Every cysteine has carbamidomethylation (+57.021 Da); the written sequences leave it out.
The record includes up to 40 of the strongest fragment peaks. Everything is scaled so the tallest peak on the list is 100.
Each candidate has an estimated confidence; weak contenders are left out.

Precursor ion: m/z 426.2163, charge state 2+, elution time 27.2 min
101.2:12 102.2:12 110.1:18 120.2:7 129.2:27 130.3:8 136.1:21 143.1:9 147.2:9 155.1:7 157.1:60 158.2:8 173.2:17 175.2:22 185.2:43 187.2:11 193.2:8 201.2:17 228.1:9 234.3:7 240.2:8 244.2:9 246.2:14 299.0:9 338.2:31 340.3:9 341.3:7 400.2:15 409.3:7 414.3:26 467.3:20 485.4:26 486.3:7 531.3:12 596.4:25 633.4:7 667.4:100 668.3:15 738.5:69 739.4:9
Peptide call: LAAEEYR (prob. 0.99)
Modifications: none
Formula: C37H58N10O13
Calculated mass: 850.4185 Da
Error: -0.5 ppm
Backbone bonds with an ion: 6 of 6
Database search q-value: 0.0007
Protein match: Aspartate aminotransferase (DR_1579, Q9RU17)
Peak annotations: 175.2 = y1 | 338.2 = y2 | 467.3 = y3 | 596.4 = y4 | 667.4 = y5 | 738.5 = y6 | 185.2 = b2 | 157.1 = a2 or y1-18 | 136.1 = immonium Y | 668.3 = y5 isotope | 739.4 = y6 isotope

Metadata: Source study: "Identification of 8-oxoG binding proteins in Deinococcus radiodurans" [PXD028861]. The specimen is from Deinococcus radiodurans R1 = ATCC 13939 = DSM 20539. Sample conditions: strain: R1 (ATCC 13939); material: whole-cell lysate; genotype: wild type; treatment: 8-oxoG-modified RNA bait; medium: TGY; time: harvested at OD600 0.8; extract: RNA affinity pull-down eluate. Digestion of the proteins employed trypsin. Which fragmentation method? HCD. MS2 resolution: low (0.5 m/z tolerance).